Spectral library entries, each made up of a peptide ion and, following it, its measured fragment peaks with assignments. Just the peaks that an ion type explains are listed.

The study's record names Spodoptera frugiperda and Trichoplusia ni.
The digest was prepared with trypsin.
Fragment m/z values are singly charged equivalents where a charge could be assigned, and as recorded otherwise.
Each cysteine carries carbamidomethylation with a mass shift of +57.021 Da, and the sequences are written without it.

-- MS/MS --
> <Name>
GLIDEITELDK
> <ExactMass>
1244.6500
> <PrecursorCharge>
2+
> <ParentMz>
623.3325
#Peak m/z	I	assignment
143.118	330	a(2)
171.113	82	b(2)
229.120	64	int(ID)
245.076	55	int(DE)
375.227	85	y(3)
605.316	278	y(5)
718.397	71	y(6)
847.450	120	y(7)
944.459	81	y(8)-H2O
962.469	999	y(8)
1075.549	196	y(9)
Assignment confidence: very strong

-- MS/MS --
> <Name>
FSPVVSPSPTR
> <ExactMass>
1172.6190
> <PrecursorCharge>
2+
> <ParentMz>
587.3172
#Peak m/z	I	assignment
120.081	72	imm F
169.134	290	int(PV-CO)
175.119	66	y(1)
197.129	334	int(PV)
207.113	109	a(2)
235.108	72	b(2)
284.161	65	int(SPV)
296.198	114	int(PVV)
314.150	41	b(3)-H2O
356.192	14	y(3)-NH3
373.224	16	y(3)
383.230	73	int(SPVV)
403.235	37	a(4)
431.230	24	b(4)
557.304	397	y(5)
627.306	17	y(6)-NH3
644.337	752	y(6)
743.406	999	y(7)
842.473	189	y(8)
939.529	655	y(9)
1026.561	19	y(10)
Assignment confidence: very strong

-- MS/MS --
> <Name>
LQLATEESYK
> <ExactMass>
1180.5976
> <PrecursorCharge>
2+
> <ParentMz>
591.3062
#Peak m/z	I	assignment
129.103	17	y(1)-H2O
136.076	11	imm Y
147.113	20	y(1)
214.155	54	a(2)
225.123	137	b(2)-NH3
242.150	486	b(2)
310.177	18	y(2)
355.234	52	b(3)
360.140	15	int(TEE)
397.208	110	y(3)
508.244	34	y(4)-H2O
525.758	116	y(9)-H2O(2+)
526.253	124	y(4)
655.292	94	y(5)
756.340	244	y(6)
809.369	11	y(7)-H2O
827.379	490	y(7)
922.452	51	y(8)-H2O
940.464	999	y(8)
1051.496	180	y(9)-NH3
1068.529	43	y(9)
Assignment confidence: very strong